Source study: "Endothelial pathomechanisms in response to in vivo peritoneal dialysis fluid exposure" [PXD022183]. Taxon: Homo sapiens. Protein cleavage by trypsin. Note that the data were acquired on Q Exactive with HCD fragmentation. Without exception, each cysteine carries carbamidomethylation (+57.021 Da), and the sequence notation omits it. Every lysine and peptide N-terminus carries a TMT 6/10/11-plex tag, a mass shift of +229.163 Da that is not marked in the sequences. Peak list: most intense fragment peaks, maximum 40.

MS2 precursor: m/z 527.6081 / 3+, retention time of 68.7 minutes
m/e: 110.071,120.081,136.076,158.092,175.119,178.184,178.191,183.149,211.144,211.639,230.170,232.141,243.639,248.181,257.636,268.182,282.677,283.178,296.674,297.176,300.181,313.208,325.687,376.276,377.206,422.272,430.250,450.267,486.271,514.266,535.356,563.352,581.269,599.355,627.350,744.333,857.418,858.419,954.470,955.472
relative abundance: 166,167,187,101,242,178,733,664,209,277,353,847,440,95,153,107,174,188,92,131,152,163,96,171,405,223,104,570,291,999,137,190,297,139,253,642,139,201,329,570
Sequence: M(+15.99)HIPIYSFDGR
Certainty: 99%
Modifications: oxidation on M1
Molecular formula: C69[13C]4H110N17[15N]O19S
Bonds covered: 8 of 10
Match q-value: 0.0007
From protein: Collagen alpha-1(XV) chain (COL15A1, P39059)
Organism: Homo sapiens
Cleavage: one end was not made by the enzyme
Order not fixed by the main ion series: S7-D9
Fragment ions: 175.119: y1, 232.141: y2, 581.269: y5, 744.333: y6, 857.418: y7, 954.470: y8, 377.206: b1, 514.266: b2, 257.636: b2++, 627.350: b3, 158.092: y1-NH3, 450.267: b2-CH4SO, 563.352: b3-CH4SO, 486.271: a2, 599.355: a3, 183.149: int IP-CO, 211.144: int IP, 110.071: Imm-H, 120.081: Imm-F, 136.076: Imm-Y, 230.170: intact tag